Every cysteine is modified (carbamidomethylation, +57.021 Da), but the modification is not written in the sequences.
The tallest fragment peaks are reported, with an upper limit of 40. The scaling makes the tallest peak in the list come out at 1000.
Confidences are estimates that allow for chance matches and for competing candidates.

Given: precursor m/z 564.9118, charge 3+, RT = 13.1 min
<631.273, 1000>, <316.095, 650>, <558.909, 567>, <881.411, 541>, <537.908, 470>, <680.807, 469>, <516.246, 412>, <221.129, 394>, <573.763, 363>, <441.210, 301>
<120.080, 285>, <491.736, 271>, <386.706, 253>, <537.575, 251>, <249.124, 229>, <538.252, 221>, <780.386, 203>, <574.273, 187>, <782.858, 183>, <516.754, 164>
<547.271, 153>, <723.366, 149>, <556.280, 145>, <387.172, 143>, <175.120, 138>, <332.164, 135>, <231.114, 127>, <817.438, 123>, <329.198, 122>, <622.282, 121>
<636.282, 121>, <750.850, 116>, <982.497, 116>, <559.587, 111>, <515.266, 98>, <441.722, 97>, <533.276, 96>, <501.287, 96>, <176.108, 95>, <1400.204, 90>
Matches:
1. QGM(ox)VDDGSDDRPAGTR (prob. 0.99)
Modifications: oxidation on M3 | Chemical formula: C64H105N23O29S | Theoretical neutral mass: 1691.7169 Da | Matched intensity: 41% | Cleavages seen: 8 of 15 | Protein match: PDZ and LIM domain protein 3 (PDLIM3, Q53GG5) | Species: Homo sapiens | Neutral mass: 1691.714 Da
Fragment annotation:
<631.273, 1000> = y12++, <316.095, 650> = b3-NH3, <558.909, 567> = precursor-H2O+++, <881.411, 541> = ?, <537.908, 470> = ?, <680.807, 469> = y13++, <516.246, 412> = y10++, <221.129, 394> = ?, <573.763, 363> = y11++, <441.210, 301> = ?
<120.080, 285> = ?, <491.736, 271> = ?, <386.706, 253> = y7++, <537.575, 251> = ?, <249.124, 229> = ?, <538.252, 221> = ?, <780.386, 203> = ?, <574.273, 187> = ?, <782.858, 183> = ?, <516.754, 164> = ?
<547.271, 153> = ?, <723.366, 149> = ?, <556.280, 145> = ?, <387.172, 143> = ?, <175.120, 138> = y1, <332.164, 135> = ?, <231.114, 127> = ?, <817.438, 123> = ?, <329.198, 122> = y6++, <622.282, 121> = ?
<636.282, 121> = ?, <750.850, 116> = ?, <982.497, 116> = ?, <559.587, 111> = ?, <515.266, 98> = ?, <441.722, 97> = ?, <533.276, 96> = ?, <501.287, 96> = y5, <176.108, 95> = ?, <1400.204, 90> = ?

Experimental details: Derived from Homo sapiens. Fragmentation = HCD.